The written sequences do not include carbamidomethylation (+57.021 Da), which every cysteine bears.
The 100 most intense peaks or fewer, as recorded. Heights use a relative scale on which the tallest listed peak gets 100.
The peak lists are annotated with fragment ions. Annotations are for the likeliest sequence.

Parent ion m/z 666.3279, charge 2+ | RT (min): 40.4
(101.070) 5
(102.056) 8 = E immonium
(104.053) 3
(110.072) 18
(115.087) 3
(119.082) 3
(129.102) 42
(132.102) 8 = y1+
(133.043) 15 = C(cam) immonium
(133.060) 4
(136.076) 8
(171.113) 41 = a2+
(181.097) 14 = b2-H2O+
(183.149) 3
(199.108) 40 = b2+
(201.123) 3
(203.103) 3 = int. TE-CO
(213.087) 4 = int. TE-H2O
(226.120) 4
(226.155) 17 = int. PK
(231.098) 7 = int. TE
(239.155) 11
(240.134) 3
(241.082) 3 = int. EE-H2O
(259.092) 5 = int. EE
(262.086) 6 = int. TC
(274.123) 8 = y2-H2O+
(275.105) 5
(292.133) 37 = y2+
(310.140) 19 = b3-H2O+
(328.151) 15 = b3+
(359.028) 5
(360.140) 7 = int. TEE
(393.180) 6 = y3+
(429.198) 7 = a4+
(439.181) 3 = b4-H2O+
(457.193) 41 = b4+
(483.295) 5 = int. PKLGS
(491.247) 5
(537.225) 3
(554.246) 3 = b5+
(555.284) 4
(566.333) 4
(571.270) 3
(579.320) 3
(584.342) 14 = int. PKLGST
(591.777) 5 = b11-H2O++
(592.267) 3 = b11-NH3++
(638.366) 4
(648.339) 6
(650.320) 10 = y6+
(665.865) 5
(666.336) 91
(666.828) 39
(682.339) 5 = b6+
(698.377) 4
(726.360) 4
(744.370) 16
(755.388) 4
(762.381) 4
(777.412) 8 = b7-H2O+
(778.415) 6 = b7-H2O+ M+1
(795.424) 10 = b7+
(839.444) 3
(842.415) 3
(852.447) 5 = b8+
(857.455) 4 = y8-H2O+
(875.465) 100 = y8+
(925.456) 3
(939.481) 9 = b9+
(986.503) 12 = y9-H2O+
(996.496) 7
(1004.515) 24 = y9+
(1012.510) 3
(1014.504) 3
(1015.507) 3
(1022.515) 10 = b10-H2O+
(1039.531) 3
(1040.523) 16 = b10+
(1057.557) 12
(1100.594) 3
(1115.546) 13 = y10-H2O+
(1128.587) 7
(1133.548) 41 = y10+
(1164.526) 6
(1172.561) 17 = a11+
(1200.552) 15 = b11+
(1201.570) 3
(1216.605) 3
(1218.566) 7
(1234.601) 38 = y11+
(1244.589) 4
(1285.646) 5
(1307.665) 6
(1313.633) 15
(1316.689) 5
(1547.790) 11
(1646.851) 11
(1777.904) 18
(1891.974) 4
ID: PTEEPKLGSTCL
Confidence: confident
PTMs: only the fixed ones | Molecular formula: C56H94N14O21S | Matched intensity: 60% | Observed mass: 1330.641 Da

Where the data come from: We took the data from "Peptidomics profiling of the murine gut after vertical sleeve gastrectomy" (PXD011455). Taxon: Mus musculus. Recorded for this sample: extract: 80% acetonitrile supernatant, HLB solid phase extraction, reduced and alkylated peptides. The analysis was done without digesting the sample with a protease. Acquisition instrument: Q Exactive.